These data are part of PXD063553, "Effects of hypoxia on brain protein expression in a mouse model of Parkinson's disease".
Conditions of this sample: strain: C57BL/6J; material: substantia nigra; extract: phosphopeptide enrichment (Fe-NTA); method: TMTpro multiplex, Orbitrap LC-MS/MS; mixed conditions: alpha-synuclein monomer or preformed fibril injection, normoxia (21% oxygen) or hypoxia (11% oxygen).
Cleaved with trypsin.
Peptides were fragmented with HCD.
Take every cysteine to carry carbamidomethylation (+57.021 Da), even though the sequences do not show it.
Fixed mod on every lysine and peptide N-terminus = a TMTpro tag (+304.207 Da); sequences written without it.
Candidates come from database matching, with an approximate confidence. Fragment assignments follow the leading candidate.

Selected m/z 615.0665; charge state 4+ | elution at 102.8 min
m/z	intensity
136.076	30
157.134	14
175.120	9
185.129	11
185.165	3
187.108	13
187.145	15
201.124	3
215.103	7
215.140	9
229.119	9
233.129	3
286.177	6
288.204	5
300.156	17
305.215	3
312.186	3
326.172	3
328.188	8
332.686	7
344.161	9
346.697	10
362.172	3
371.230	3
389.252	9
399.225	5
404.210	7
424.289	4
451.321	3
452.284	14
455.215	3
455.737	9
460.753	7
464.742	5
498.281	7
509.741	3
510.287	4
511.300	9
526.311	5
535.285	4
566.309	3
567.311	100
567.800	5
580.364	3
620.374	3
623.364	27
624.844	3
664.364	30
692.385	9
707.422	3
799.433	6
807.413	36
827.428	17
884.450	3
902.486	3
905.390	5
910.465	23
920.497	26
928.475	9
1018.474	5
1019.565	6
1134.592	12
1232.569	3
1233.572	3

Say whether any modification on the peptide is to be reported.
Yes. To report: phosphorylation on S13.

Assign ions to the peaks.
175.120 [y1 +R]; 288.204 [y2 +I]; 389.252 [y3 +T]; 526.311 [y4 +H]; 623.364 [y5 +P]; 312.186 [y5^2]; 905.390 [y7 +DS[+79.9663]]; 1018.474 [y8 +L]; 509.741 [y8^2]; 1232.569 [y10 +DV]; 452.284 [b1 +F]; 567.311 [b2 +D]; 664.364 [b3 +P]; 827.428 [b4 +Y]; 928.475 [b5 +T]; 692.385 [y6-98]; 346.697 [y6-98^2]; 807.413 [y7-98]; 404.210 [y7-98^2]; 920.497 [y8-98]; 460.753 [y8-98^2]; 1019.565 [y9-98]; 510.287 [y9-98^2]; 1134.592 [y10-98]; 567.800 [y10-98^2]; 910.465 [b5-18]; 424.289 [a1]; 799.433 [a4]; 157.134 [int LA-28]; 185.129 [int LA]; 187.108 [int DV-28]; 187.145 [int TL-28]; 201.124 [int ID-28]; 215.103 [int DV]; 215.140 [int TL]; 229.119 [int ID]; 286.177 [int TLA]; 300.156 [int AID]; 328.188 [int IDV]; 344.161 [int PYT-18]; 362.172 [int PYT]; 399.225 [int AIDV]; 136.076 [Y immonium]; 305.215 [whole tag]; 1233.572 [y10 iso1]

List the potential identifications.
  FDPYTLAIDVLDS[+79.9663]PHTIR [99%]

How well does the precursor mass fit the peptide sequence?
Theoretical m/z = 615.0651, thus error = +2.3 ppm.

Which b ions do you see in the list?
b1, b2, b3, b4 and b5.

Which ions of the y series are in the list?
y1, y2, y3, y4, y5, y7, y8 and y10.